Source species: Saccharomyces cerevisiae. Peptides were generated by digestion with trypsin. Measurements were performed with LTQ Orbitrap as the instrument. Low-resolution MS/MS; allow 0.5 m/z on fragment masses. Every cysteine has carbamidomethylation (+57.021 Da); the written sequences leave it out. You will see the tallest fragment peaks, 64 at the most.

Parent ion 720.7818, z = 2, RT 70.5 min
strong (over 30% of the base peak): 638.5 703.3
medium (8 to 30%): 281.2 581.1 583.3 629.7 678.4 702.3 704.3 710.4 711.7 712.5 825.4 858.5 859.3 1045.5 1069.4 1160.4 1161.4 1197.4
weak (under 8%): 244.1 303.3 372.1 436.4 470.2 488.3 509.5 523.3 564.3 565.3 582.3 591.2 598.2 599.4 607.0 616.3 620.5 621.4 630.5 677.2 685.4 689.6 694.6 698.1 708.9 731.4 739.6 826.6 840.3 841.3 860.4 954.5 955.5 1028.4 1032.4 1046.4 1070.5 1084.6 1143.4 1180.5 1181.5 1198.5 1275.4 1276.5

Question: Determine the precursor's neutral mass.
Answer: The m/z less the proton mass (1.00728), all multiplied by 2, is 1439.549 Da.

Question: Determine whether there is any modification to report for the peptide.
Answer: None.

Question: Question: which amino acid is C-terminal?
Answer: F, that is, phenylalanine.

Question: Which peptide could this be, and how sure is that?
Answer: NEQDEDKWDDF 99%

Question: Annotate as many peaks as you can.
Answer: b10++ (638.5), a6+ (703.3), b9+ (1160.4), precursor-H2O++ (711.7), b8+ (1045.5), b9+ M+1 (1161.4), b9++ (581.1), b7+ (859.3), y8+ (1069.4), y6+ (825.4), y5+ (710.4), y2+ (281.2), y9+ (1197.4), b8+ M+1 (1046.4), b10+ (1275.4), y9-NH3+ (1180.5), b5+ (616.3), b3+ (372.1), y9-NH3+ M+1 (1181.5), y9+ M+1 (1198.5), y7+ (954.5), y8+ M+1 (1070.5), b10+ M+1 (1276.5), b5-H2O+ (598.2), b2+ (244.1), b6+ (731.4), b7+ M+1 (860.4), b9-NH3+ (1143.4), b4-NH3+ (470.2), y4-H2O+ (564.3), b8-NH3+ (1028.4)

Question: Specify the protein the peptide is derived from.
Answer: ADP-ribosylation factor GTPase-activating protein GCS1 (GCS1, P35197), residues 342 to 352.

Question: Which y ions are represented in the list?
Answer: y2, y5, y6, y7, y8 and y9.